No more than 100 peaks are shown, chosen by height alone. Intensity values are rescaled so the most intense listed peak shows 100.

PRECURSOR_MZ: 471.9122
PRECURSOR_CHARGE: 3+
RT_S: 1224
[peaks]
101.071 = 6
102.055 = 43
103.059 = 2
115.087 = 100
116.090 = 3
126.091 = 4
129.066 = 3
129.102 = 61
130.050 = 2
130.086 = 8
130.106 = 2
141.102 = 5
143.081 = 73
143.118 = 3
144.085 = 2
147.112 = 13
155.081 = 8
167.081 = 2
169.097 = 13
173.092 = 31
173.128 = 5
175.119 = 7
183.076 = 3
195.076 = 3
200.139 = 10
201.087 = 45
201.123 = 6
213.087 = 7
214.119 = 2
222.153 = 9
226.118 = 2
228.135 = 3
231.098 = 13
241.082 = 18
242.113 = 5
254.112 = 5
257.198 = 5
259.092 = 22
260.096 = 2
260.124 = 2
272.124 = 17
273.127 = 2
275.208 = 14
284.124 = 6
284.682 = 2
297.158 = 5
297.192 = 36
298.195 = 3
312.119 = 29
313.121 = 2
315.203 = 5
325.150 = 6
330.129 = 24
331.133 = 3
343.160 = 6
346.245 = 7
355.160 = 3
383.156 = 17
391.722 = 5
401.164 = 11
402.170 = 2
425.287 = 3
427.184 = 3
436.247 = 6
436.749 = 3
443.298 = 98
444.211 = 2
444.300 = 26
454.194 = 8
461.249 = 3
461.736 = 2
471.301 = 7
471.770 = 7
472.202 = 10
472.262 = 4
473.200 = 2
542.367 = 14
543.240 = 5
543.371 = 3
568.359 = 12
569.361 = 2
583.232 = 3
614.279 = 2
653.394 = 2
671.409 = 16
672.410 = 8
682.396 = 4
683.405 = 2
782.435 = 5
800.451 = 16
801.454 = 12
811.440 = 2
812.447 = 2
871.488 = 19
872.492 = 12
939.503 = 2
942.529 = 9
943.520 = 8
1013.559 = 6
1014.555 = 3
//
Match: AAEEAAAEEVPAKK (prob. 99%)
Modified residues: none | Chemical formula: C60H100N16O23 | Cleavages seen: 12 of 13 | Source protein: RRM domain-containing protein (PANT1444_LOCUS19668, A0A7S0I2A3) | Protein positions: 85-98
Peak identities: y(1) at 147.112, y(2) at 275.208, y(3) at 346.245, y(4) at 443.298, y(4)++ at 222.153, y(5) at 542.367, y(6) at 671.409, y(7) at 800.451, y(8) at 871.488, y(8)++ at 436.247, y(9) at 942.529, y(10) at 1013.559, b(2) at 143.081, b(3) at 272.124, b(4) at 401.164, b(6) at 543.240, b(7) at 614.279, y(1)-H2O at 129.102, y(1)-NH3 at 130.086, y(2)-H2O at 257.198, y(4)-H2O at 425.287, y(6)-H2O at 653.394, y(7)-H2O at 782.435, y(7)-H2O++ at 391.722, b(3)-H2O at 254.112, b(4)-H2O at 383.156, b(5)-H2O at 454.194, a(2) at 115.087, internal PA-CO at 141.102, internal PA at 169.097, internal AE-CO at 173.092, internal AE-H2O at 183.076, internal AK at 200.139, internal AE at 201.087, internal AAA at 214.119, internal EE-CO at 231.098, internal EE-H2O at 241.082, internal EE at 259.092, internal PAK at 297.192, internal AEE-H2O at 312.119, internal AEE at 330.129, internal EAAA at 343.160, E immonium at 102.055, E immonium isotope at 103.059, a(2) isotope at 116.090, y(1)-H2O isotope at 130.106, b(2) isotope at 144.085, internal EE isotope at 260.096, b(3) isotope at 273.127, internal PAK isotope at 298.195, internal AEE-H2O isotope at 313.121, internal AEE isotope at 331.133, b(4) isotope at 402.170, y(8)++ isotope at 436.749, y(4) isotope at 444.300, y(5) isotope at 543.371, y(6) isotope at 672.410, y(7) isotope at 801.454, y(8) isotope at 872.492, y(10) isotope at 1014.555

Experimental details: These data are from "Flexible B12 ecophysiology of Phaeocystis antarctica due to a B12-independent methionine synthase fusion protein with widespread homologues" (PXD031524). Species of origin: Phaeocystis antarctica. The enzyme used for digestion was trypsin. Instrument used: Q Exactive.